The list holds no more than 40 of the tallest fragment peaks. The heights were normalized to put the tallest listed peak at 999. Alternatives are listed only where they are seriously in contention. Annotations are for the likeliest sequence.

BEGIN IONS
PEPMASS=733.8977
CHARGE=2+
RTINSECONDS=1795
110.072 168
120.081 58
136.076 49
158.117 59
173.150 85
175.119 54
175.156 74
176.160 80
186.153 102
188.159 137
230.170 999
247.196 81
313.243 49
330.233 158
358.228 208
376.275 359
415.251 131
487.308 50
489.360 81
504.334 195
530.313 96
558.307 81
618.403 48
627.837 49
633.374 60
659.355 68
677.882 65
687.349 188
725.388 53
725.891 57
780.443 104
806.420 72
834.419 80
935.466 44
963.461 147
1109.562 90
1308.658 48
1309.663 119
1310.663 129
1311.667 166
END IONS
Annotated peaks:
120.081: imm(F)
230.170: tag ion
330.233: a1
358.228: b1
376.275: y1
415.251: b2
487.308: y2-17
504.334: y2
530.313: a3
558.307: b3
633.374: y3
659.355: a4
687.349: b4
725.388: precursor-17^2
725.891: precursor-17^2 iso1
780.443: y4
806.420: a5
834.419: b5
935.466: a6
963.461: b6
1109.562: y7
Match: [TMT6plex]-QGE[Methyl]EFEQK[TMT6plex] - probable
Mods: a TMT 6/10/11-plex tag on the N-terminus, methylation on E3 and a TMT 6/10/11-plex tag on K8; Formula: C59[13C]8H105N13[15N]2O21; Monoisotopic mass: 1465.7819 Da; Share of listed intensity explained: 67%; Bonds covered: 7 of 7; Protein: Adenylate kinase isoenzyme 1 (Ak1, Q9R0Y5); Residues: 101-108; Taxon: Mus musculus; Measured neutral mass: 1465.781 Da; Order taken from the database: none

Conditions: The sample is from Mus musculus. Recorded for this sample: strain: C57BL/6 background; material: tibialis anterior muscle; health: mixed: healthy and Duchenne muscular dystrophy models; multiplexed genotypes: wild type, mdx, mdx52 (3 mice each); fraction: IEF fraction 51. Digestion protease: trypsin. Acquisition: HCD on Q Exactive.